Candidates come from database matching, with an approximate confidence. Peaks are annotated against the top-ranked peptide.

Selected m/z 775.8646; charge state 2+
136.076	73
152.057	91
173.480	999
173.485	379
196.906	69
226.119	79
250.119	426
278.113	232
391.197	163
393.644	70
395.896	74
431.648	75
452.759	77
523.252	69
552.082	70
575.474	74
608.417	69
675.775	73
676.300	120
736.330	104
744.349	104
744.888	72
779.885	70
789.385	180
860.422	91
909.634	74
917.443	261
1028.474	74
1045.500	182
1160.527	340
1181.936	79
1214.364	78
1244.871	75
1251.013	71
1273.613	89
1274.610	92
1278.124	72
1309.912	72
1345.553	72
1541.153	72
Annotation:
136.08	imm(Y)
250.12	a2
278.11	b2
391.20	b3
523.25	y10++
676.30	y6
789.39	y7
860.42	y8
917.44	y9
1028.47	y10-NH3
1045.50	y10
1160.53	y11
1273.61	y12
1274.61	y12 M+1
Peptide: NYLDQGALNNESGR
Posterior probability: 0.99
Mods: none
Formula: C63H99N21O25
Error: +1.6 ppm
Share of listed intensity explained: 43%
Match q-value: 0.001
Source protein: ATP-dependent Clp protease proteolytic subunit (clpP, P42380)
Location: 317-330
Neutral mass: 1549.715 Da
Specificity: one end was not made by the enzyme
Residues whose order the peaks leave open: N1-Y2, N9-R14

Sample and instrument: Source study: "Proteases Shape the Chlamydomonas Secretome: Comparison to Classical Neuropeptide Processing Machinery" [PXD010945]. The sample is from Chlamydomonas reinhardtii. Sample details: material: soluble secretome of mating gametes; extract: SDS-PAGE gel slice, tryptic digest. Proteolysis was carried out with trypsin. The mass spectrometer used was Orbitrap Fusion, with HCD as the fragmentation method.